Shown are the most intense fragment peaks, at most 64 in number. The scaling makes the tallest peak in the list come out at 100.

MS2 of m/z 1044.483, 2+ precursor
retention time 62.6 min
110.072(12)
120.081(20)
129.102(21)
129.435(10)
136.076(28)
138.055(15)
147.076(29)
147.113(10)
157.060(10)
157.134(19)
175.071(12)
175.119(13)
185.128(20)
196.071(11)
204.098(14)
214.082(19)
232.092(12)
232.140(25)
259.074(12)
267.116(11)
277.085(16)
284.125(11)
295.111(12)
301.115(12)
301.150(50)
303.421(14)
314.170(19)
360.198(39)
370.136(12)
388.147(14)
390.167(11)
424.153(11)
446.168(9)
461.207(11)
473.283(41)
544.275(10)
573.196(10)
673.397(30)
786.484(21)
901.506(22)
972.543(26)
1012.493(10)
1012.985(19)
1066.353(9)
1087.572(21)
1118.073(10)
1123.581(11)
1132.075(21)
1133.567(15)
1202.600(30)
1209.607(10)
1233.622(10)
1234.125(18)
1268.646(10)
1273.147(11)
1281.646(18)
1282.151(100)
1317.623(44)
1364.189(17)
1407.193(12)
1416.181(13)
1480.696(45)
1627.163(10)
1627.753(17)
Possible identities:
* ALEM[Oxidation]FYDDDADLSIIQGR - very strong, 99%
Molecular formula: C90H138N22O33S
Intensity explained: 48%
Source protein: Ketol-acid reductoisomerase (NADP(+)) (ilvC, P9WKJ7)
Protein's organism: Mycobacterium tuberculosis
Residues whose order the peaks leave open: A1-L2, S13-I14
Fragment matches:
110.072(12) <n/a>
120.081(20) <Imm-F>
129.102(21) <n/a>
129.435(10) <n/a>
136.076(28) <Imm-Y>
138.055(15) <n/a>
147.076(29) <n/a>
147.113(10) <n/a>
157.060(10) <n/a>
157.134(19) <a2>
175.071(12) <n/a>
175.119(13) <y1>
185.128(20) <b2>
196.071(11) <n/a>
204.098(14) <n/a>
214.082(19) <n/a>
232.092(12) <n/a>
232.140(25) <y2>
259.074(12) <internal EM[Oxidation]-H2O>
267.116(11) <internal M[Oxidation]F-CO>
277.085(16) <internal EM[Oxidation]>
284.125(11) <n/a>
295.111(12) <internal M[Oxidation]F>
301.115(12) <n/a>
301.150(50) <n/a>
303.421(14) <n/a>
314.170(19) <b3>
360.198(39) <y3>
370.136(12) <n/a>
388.147(14) <n/a>
390.167(11) <internal LEM[Oxidation]>
424.153(11) <internal EM[Oxidation]F>
446.168(9) <n/a>
461.207(11) <b4>
473.283(41) <y4>
544.275(10) <b5-CH4SO>
573.196(10) <internal M[Oxidation]FYD>
673.397(30) <y6>
786.484(21) <y7>
901.506(22) <y8>
972.543(26) <y9>
1012.493(10) <n/a>
1012.985(19) <n/a>
1066.353(9) <n/a>
1087.572(21) <y10>
1118.073(10) <n/a>
1123.581(11) <n/a>
1132.075(21) <n/a>
1133.567(15) <n/a>
1202.600(30) <y11>
1209.607(10) <n/a>
1233.622(10) <n/a>
1234.125(18) <n/a>
1268.646(10) <n/a>
1273.147(11) <n/a>
1281.646(18) <n/a>
1282.151(100) <n/a>
1317.623(44) <y12>
1364.189(17) <n/a>
1407.193(12) <n/a>
1416.181(13) <n/a>
1480.696(45) <y13>
1627.163(10) <n/a>
1627.753(17) <y14>

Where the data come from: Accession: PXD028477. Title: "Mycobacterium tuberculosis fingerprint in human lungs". The study's record names Homo sapiens and Mycobacterium tuberculosis H37Rv. The sample: material: exhaled breath condensate; extract: total protein, trypsin digest. The protein sample was treated with trypsin for digestion. MS instrument: Q Exactive HF-X.